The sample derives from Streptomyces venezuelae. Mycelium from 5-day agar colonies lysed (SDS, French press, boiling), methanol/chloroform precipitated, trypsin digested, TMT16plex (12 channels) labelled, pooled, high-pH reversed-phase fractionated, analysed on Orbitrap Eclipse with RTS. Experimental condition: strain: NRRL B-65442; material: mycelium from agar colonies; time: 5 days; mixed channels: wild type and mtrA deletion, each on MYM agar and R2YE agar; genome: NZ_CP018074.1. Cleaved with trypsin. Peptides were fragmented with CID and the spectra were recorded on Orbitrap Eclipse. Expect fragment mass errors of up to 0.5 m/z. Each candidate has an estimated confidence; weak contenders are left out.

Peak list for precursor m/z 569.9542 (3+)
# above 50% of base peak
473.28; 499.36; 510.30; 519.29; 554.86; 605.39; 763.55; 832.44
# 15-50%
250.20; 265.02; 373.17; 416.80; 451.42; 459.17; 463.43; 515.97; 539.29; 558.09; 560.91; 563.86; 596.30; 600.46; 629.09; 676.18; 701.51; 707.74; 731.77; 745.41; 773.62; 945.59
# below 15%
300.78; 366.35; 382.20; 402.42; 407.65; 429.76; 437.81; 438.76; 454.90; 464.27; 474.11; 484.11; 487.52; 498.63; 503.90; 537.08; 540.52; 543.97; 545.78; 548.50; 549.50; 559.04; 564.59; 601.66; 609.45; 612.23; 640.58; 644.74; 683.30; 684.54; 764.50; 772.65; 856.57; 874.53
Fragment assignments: 402.42 = y_4; 499.36 = y_5 +P; 250.20 = y_5^2+; 600.46 = y_6 +T; 300.78 = y_6^2+; 763.55 = y_7 +Y; 832.44 = b_7; 416.80 = b_7^2+; 945.59 = b_8 +I; 473.28 = b_8^2+; 554.86 = b_9^2+ +Y; 605.39 = b_10^2+ +T; 764.50 = y_7 iso1
Best candidate: NRDDLSMIYTPGVAR
Match probability: 0.99
Mods: none
Calculated mass: 1706.8410 Da
Error: -0.1 ppm
Measured neutral mass: 1706.841 Da
Stretches of unproven order: N1-M7, G12-R15